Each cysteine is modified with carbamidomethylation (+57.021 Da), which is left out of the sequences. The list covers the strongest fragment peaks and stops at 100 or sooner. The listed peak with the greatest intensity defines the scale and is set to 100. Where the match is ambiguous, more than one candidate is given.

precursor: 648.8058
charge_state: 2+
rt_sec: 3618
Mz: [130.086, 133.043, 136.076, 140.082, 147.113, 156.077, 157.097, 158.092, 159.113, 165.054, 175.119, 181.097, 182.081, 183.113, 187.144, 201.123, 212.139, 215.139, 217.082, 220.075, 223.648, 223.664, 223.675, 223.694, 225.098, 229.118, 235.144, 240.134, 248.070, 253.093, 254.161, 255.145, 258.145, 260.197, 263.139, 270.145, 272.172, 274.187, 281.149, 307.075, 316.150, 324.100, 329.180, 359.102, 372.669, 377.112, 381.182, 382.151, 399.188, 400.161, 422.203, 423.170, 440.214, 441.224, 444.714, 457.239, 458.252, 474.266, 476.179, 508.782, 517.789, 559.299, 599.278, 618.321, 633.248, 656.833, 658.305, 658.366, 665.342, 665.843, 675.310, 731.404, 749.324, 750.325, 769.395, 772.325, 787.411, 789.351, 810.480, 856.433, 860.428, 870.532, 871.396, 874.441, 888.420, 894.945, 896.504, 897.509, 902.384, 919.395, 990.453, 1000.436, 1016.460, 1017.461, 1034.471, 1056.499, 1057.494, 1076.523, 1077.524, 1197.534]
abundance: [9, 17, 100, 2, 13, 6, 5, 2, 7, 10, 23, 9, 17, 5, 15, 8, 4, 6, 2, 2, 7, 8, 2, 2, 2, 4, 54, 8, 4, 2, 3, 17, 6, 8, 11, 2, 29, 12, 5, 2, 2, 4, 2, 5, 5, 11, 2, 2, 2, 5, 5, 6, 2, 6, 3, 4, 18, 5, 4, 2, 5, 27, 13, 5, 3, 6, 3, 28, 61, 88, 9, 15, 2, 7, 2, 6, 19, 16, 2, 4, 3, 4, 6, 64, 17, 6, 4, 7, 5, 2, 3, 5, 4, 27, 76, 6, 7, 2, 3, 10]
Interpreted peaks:
y_1 +R 175.119
y_2 +P 272.172
y_3 +W 458.252
y_4 +T 559.299
y_5 +V 658.366
y_6 +E 787.411
y_7 +S 874.441
y_8 +C 1034.471
y_9 +Y 1197.534
b_2 +VY 263.139
b_3 +C 423.170
y_1-NH3 158.092
y_2-H2O 254.161
y_2-NH3 255.145
y_3-NH3 441.224
y_6-H2O 769.395
y_7-H2O 856.433
y_8-H2O 1016.460
a_2 235.144
VT-H2O internal 183.113
VT internal 201.123
SE internal 217.082
CS-CO internal 220.075
EV internal 229.118
CS internal 248.070
SEV internal 316.150
YC internal 324.100
CSE-H2O internal 359.102
CSE internal 377.112
CSEV internal 476.179
imm C(cam) 133.043
imm Y 136.076
Putative peptide: VYCSEVTWPR
How sure: 0.99
Modified residues: only the fixed ones
Elemental formula: C58H85N15O17S
Precursor mass error: +0.1 ppm
Backbone bonds with an ion: 9 of 9

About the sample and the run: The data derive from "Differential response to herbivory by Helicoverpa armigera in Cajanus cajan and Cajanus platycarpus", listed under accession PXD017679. Source organism: Cajanus cajan. Recorded for this sample: material: leaf. enzyme=trypsin. The mass spectrometer used for acquisition was Q Exactive HF.